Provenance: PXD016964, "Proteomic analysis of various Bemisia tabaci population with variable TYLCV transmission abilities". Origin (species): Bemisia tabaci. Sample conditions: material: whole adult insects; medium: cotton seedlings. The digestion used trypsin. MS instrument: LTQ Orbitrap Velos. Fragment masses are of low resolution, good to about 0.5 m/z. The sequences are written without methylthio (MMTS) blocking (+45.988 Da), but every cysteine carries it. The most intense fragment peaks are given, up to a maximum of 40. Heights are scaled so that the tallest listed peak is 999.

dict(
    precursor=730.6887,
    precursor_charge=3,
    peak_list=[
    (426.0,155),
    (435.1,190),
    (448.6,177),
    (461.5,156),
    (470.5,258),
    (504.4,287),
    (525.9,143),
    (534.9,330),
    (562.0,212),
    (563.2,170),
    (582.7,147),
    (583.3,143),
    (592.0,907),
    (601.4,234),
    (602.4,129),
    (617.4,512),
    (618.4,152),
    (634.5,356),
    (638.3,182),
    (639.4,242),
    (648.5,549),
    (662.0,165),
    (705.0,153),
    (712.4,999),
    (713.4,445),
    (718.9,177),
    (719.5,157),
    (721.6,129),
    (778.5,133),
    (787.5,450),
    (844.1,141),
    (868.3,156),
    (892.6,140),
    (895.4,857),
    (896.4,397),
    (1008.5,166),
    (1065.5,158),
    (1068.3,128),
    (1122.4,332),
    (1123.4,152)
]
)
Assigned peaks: b12^2 592.0 | y7 895.4 | b13^2 648.5 | y5 617.4 | b15^2 787.5 | y7 13C 896.4 | y10 1122.4 | b10^2 534.9 | y4 504.4 | b9^2 470.5 | b13-H2O^2 639.4 | y10^2 562.0 | b6 638.3 | y8 or b19^2 1008.5 | y12^2 662.0 | y9 1065.5 | b8 868.3 | y5 13C 618.4 | y10 13C 1123.4 | b12-H2O^2 582.7 | b10-H2O^2 525.9 | b16^2 844.1 | b15-H2O^2 778.5 | b10 1068.3
Peptide matches:
1. GTRGEHTEAEGGIYDISNKR (0.90)
Formula: C90H144N30O34; Bond coverage: 9 of 19; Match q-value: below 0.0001; Neutral mass: 2189.044 Da; Residues the ladder does not order: G1-H6, T7-E8, Y14-D15, S17-R20